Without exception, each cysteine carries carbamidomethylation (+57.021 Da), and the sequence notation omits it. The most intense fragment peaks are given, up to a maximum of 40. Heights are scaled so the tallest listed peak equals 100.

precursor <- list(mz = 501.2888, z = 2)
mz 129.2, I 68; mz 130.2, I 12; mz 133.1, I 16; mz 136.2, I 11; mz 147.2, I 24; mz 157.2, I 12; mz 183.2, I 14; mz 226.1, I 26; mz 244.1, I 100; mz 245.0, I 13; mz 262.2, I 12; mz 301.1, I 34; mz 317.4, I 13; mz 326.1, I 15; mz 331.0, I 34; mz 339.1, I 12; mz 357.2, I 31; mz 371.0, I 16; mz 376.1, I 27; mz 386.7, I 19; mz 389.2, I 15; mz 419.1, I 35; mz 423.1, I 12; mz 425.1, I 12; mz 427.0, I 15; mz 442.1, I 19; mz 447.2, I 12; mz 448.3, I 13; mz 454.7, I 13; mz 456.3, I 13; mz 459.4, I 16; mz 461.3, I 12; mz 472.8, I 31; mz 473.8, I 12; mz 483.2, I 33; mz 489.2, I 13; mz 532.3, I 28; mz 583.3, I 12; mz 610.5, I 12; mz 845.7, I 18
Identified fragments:
- a1, 129.2
- y1, 147.2
- b1, 157.2
- y2-H2O, 226.1
- y2 or a2, 244.1
- y3, 357.2
- b3, 419.1
- b4, 532.3
- y5, 583.3
- y7, 845.7
Call: (+43.01)-LDM(+15.99)ILIPK
How sure: very likely
Modified residues: carbamylation on the N-terminus and oxidation on M3
Elemental formula: C45H80N10O13S
Theoretical neutral mass: 1000.5627 Da
Intensity explained: 41%
Backbone bonds with an ion: 5 of 7
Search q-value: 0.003

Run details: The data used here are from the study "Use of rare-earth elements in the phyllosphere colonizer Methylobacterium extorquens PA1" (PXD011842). The sample was sourced from Methylorubrum extorquens PA1. For digestion, trypsin was used. Fragmentation by HCD; spectra measured on Orbitrap Fusion. MS2 resolution: low (0.5 m/z tolerance).